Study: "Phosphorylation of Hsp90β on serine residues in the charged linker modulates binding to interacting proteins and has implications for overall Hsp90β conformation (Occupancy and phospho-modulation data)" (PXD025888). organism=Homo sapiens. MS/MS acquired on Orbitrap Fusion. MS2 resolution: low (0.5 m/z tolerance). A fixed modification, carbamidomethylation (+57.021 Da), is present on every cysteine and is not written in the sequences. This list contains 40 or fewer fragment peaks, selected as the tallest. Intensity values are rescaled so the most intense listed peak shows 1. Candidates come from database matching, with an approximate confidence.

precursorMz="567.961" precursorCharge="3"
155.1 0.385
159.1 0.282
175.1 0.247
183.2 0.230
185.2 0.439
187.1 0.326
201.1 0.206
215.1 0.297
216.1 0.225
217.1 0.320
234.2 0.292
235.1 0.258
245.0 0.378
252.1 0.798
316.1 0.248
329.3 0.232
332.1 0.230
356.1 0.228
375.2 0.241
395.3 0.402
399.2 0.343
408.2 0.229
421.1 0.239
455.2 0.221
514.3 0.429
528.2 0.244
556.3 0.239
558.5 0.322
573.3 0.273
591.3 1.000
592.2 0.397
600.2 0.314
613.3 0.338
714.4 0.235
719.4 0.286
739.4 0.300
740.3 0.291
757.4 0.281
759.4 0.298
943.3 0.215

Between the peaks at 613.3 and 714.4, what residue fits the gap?
The observed gap, 101.1, agrees with the residue mass of threonine (T), 101.0.

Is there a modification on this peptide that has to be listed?
Yes, the peptide is modified: a heavy SILAC label on K1 and a heavy SILAC label on K15.

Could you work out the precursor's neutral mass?
1700.861 Da, obtained as 3 × (m/z − 1.00728).

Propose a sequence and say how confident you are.
K[+8.0142]PIEDPANDTVDFPK[+8.0142]
Confidence in the match: high, 99%

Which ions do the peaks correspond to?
{"y1": 155.1, "b2": 234.2, "y2": 252.1, "b3-18": 329.3, "y3": 399.2, "y4": 514.3, "y10^2+": 556.3, "b5-18": 573.3, "b5": 591.3, "b5 iso1": 592.2, "y5": 613.3, "y6": 714.4, "b7": 759.4, "y8": 943.3}

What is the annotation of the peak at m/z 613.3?
m/z 613.3 represents y5, namely the last 5 residues (VDFPK), charge 1+.

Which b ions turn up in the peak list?
b2, b5 and b7.

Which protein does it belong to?
Catenin delta-1 (CTNND1, O60716), residues 634 to 648.

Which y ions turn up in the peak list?
y1, y2, y3, y4, y5, y6, y8 and y10.